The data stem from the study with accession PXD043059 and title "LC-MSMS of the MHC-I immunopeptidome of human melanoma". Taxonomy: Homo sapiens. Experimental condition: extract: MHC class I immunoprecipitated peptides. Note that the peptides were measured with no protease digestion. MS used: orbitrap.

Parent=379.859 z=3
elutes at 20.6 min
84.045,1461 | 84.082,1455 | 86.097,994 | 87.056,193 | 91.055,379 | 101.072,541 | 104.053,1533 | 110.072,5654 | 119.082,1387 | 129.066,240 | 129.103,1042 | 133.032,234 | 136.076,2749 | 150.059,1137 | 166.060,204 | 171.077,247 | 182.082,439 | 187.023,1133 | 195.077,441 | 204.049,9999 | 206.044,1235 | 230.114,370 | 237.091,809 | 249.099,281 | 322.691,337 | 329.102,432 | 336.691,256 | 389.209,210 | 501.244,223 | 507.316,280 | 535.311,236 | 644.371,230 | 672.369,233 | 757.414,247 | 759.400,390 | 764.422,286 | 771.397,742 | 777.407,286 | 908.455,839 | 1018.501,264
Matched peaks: 150.059 -> y1 +M | 237.091 -> y2 +S | 771.397 -> y6 | 908.455 -> y7 +H | 230.114 -> b2 +TQ | 764.422 -> b6 | 1018.501 -> y8-H2O | 535.311 -> int. HQRI | 84.045 -> immonium Q-NH3 | 86.097 -> immonium L/I | 101.072 -> immonium Q | 104.053 -> immonium M | 110.072 -> immonium H
Putative IDs:
1. TQHQRIHSM	0.95
Modifications: none
Chemical formula: C46H76N18O14S
Theoretical neutral mass: 1136.5509 Da
From protein: Zinc finger protein 302 (ZNF302, Q9NR11)
Position in protein: 436-444
Species: Homo sapiens
Observed mass: 1136.555 Da
Residues the ladder does not order: T1-Q2, Q4-I6